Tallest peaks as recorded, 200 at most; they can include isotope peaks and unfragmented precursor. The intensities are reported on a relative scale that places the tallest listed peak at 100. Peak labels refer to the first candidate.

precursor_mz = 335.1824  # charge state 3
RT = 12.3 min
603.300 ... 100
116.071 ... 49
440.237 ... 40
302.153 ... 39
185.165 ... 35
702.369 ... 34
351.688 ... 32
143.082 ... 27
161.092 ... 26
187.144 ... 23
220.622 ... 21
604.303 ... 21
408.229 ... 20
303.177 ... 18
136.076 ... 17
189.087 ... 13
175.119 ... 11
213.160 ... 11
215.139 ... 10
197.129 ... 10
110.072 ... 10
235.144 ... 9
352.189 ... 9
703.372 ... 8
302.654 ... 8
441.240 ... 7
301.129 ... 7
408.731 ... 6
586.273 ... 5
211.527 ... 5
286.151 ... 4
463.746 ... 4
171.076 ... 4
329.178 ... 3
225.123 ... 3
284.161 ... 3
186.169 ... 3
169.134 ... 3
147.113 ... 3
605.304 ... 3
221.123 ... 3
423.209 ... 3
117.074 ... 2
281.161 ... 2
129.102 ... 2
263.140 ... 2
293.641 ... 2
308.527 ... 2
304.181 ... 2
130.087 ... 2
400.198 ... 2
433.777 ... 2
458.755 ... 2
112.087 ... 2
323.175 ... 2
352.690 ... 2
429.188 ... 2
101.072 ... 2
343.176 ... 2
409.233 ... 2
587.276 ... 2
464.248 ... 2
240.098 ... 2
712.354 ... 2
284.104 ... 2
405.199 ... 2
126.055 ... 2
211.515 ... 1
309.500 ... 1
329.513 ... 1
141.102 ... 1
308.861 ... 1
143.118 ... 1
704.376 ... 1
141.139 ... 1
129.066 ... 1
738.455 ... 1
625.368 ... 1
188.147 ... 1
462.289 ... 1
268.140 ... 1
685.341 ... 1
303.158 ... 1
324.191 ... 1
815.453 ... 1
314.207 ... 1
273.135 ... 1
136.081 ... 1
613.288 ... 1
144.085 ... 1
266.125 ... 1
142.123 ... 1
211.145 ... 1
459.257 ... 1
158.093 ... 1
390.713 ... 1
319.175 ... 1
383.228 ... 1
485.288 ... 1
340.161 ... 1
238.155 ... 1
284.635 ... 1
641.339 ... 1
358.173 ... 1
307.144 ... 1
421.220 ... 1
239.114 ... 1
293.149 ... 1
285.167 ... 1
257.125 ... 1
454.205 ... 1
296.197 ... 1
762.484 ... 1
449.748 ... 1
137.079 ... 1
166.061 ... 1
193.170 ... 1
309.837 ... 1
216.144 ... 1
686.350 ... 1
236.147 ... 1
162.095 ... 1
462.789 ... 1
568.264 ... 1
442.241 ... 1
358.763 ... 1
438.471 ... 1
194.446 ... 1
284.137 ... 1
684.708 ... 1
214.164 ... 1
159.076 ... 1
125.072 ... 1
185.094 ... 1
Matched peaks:
y1: 175.119
y2: 303.177
y3: 440.237
y3²⁺: 220.622
y4: 603.300
y4²⁺: 302.153
y5: 702.369
y5²⁺: 351.688
y6: 815.453
y6²⁺: 408.229
y7²⁺: 458.755
b2: 189.087
y1-NH3: 158.093
y2-H2O: 285.167
y2-NH3: 286.151
y3-NH3: 423.209
y4-NH3: 586.273
y4-NH3²⁺: 293.641
y5-NH3: 685.341
y5-NH3²⁺: 343.176
y7-H2O²⁺: 449.748
b2-H2O: 171.076
b3-H2O: 284.161
b4-H2O: 383.228
a2: 161.092
precursor-H2O³⁺: 329.178
LV-CO internal: 185.165
TL-CO internal: 187.144
TL-H2O internal: 197.129
LV internal: 213.160
TL internal: 215.139
VY-CO internal: 235.144
VY internal: 263.140
HQ internal: 266.125
YH-CO internal: 273.135
TLV-H2O internal: 296.197
YH internal: 301.129
TLV internal: 314.207
VYH internal: 400.198
YHQ internal: 429.188
Imm-Q: 101.072
Imm-H: 110.072
Imm-R-NH3: 112.087
Imm-Y: 136.076
Imm-Y+i: 137.079
a2+i: 162.095
LV-CO internal+i: 186.169
TL-CO internal+i: 188.147
LV internal+i: 214.164
TL internal+i: 216.144
y3²⁺+i: 221.123
VY-CO internal+i: 236.147
y4²⁺+i: 302.654
y4²⁺+2i: 303.158
y2+i: 304.181
precursor-H2O³⁺+i: 329.513
y5²⁺+i: 352.189
y5²⁺+2i: 352.690
y6²⁺+i: 408.731
y6²⁺+2i: 409.233
y3+i: 441.240
y3+2i: 442.241
y7²⁺+i: 459.257
y4-NH3+i: 587.276
y4+i: 604.303
y4+2i: 605.304
y5-NH3+i: 686.350
y5+i: 703.372
y5+2i: 704.376
Rank 1: STLVYHQR
Estimated confidence: good, 90%
Alternatives: TSLVYHQR, speculative, 5%
Calculated monoisotopic mass: 1002.5247 Da | From protein: Zinc finger protein 337 (ZNF337, Q9Y3M9) | Location: 417-424 | Organism: Homo sapiens | Order not shown by the fragments: none

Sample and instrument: The sample is from Homo sapiens. Sample conditions: strain: U2OS; material: cells; method: Q Exactive HF; fraction: F3. Digested with trypsin. The spectra were recorded with HCD fragmentation.